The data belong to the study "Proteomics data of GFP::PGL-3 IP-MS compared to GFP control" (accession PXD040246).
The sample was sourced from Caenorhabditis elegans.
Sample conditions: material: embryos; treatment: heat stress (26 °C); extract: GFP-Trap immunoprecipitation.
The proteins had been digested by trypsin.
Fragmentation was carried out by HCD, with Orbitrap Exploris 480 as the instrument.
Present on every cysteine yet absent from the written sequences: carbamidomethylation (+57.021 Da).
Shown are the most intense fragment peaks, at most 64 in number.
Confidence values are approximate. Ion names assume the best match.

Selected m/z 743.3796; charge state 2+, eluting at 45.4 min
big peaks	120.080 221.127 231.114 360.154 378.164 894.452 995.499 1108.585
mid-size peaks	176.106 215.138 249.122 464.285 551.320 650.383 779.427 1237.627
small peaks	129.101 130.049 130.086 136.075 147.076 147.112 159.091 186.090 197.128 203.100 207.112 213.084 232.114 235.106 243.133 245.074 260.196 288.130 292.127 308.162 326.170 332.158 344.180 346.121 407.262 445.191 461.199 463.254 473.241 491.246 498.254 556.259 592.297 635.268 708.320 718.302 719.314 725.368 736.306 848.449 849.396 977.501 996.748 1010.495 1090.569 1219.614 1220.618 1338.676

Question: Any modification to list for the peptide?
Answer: Yes. Present: deamidation on N6.

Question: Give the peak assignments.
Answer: 147.112 y1, 260.196 y2, 407.262 y3, 464.285 y4, 551.320 y5, 650.383 y6, 779.427 y7, 894.452 y8, 995.499 y9, 498.254 y9 2+, 1108.585 y10, 1237.627 y11, 1338.676 y12, 249.122 b2, 378.164 b3, 491.246 b4, 592.297 b5, 129.101 y1-H2O, 130.086 y1-NH3, 1090.569 y10-H2O, 1219.614 y11-H2O, 231.114 b2-H2O, 360.154 b3-H2O, 473.241 b4-H2O, 221.127 a2, 463.254 a4, 197.128 int. IT-H2O, 215.138 int. IT, 243.133 int. EI, 245.074 int. N[+0.9840]E, 292.127 int. SGF, 326.170 int. TEI-H2O, 344.180 int. TEI, 346.121 int. TN[+0.9840]E, 445.191 int. TN[+0.9840]EV, 120.080 imm. F, 1220.618 y11-H2O isotope

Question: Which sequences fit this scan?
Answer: FTEITN[+0.9840]EVSGFIK
ID confidence: high, 99%
Close rivals: none in contention

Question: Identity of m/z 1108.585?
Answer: mz=1108.585; ion=y10; description=the last 10 residues (ITNEVSGFIK), charge 1+